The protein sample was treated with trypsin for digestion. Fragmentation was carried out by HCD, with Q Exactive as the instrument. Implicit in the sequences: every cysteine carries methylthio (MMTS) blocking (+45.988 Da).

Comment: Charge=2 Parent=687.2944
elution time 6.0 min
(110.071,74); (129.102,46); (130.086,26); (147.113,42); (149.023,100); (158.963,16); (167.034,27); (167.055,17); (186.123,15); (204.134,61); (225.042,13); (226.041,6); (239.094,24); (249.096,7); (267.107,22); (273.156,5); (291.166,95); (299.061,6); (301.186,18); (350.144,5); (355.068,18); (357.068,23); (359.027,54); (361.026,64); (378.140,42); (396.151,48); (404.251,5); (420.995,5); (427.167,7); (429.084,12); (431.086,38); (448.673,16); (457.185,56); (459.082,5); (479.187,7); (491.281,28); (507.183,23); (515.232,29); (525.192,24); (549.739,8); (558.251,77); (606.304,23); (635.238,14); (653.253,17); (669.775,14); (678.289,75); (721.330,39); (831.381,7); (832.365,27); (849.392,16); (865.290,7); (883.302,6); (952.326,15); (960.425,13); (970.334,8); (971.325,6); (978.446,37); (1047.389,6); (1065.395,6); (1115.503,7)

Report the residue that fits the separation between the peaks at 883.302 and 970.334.
Gap: 87.032 | Match: serine (S) | Residue mass: 87.032

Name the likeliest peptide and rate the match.
EEHEQN(deam)DSISGK
Match probability: 98%

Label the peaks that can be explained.
- y1+, 147.113
- y2+, 204.134
- y3+, 291.166
- y4+, 404.251
- y5+, 491.281
- y6+, 606.304
- y7+, 721.330
- y8+, 849.392
- y9+, 978.446
- y10+, 1115.503
- y10++, 558.251
- b3+, 396.151
- b4+, 525.192
- b5+, 653.253
- b7+, 883.302
- b8+, 970.334
- y1-H2O+, 129.102
- y1-NH3+, 130.086
- y2-H2O+, 186.123
- y3-H2O+, 273.156
- y8-H2O+, 831.381
- y8-NH3+, 832.365
- y9-H2O+, 960.425
- y10-NH3++, 549.739
- b3-H2O+, 378.140
- b4-H2O+, 507.183
- b5-H2O+, 635.238
- b7-H2O+, 865.290
- b8-H2O+, 952.326
- precursor-H2O++, 678.289
- internal EH-H2O, 249.096
- internal EH, 267.107
- immonium H, 110.071

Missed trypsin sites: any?
There are none.